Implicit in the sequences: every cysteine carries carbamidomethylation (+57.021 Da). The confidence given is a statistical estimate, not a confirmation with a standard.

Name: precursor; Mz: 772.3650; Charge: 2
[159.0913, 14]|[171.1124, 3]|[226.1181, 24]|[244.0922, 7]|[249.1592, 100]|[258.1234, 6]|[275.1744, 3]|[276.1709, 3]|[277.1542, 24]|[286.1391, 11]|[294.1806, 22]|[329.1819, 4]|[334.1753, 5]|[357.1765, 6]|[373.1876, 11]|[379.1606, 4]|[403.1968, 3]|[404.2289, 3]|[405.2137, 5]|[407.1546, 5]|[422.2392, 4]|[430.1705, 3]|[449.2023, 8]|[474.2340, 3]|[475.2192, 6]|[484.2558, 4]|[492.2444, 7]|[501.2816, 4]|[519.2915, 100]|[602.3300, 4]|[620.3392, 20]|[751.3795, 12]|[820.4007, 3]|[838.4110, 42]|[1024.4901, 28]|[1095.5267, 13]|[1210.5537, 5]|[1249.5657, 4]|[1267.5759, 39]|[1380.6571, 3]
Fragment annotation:
ion	m/z
y2	294.1806
y3	422.2392
y4	519.2915
y5	620.3392
y6	751.3795
y7	838.4110
y8	1024.4901
y9	1095.5267
y10	1210.5537
y11	1267.5759
y12	1380.6571
b2	277.1542
b3	334.1753
b4	449.2023
y2-H2O	276.1709
y3-H2O	404.2289
y3-NH3	405.2137
y4-H2O	501.2816
y5-H2O	602.3300
y7-H2O	820.4007
y11-H2O	1249.5657
a2	249.1592
internal LG	171.1124
internal PQ	226.1181
internal GDA	244.0922
internal AW	258.1234
internal LGD	286.1391
internal LGDA	357.1765
internal PQF	373.1876
internal GDAW	430.1705
internal TPQF	474.2340
immonium W	159.0913
Likeliest peptide: YLGDAWSMTPQFK
Chance of being right: 99%
Molecular formula: C72H102N16O20S | Precursor error: -1.5 ppm | Bond coverage: 11 of 12 | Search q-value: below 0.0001 | Organism: Ruegeria pomeroyi | Measured neutral mass: 1542.715 Da | Residues the ladder does not order: F12-K13

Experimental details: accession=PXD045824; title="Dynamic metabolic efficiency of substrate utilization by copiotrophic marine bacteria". Organisms in this study: Alteromonas macleodii and Ruegeria pomeroyi DSS-3. Experimental condition: strain: DSS-3; material: cells; medium: acetate. Cleavage enzyme: trypsin. Measurements were performed with Orbitrap Fusion as the instrument.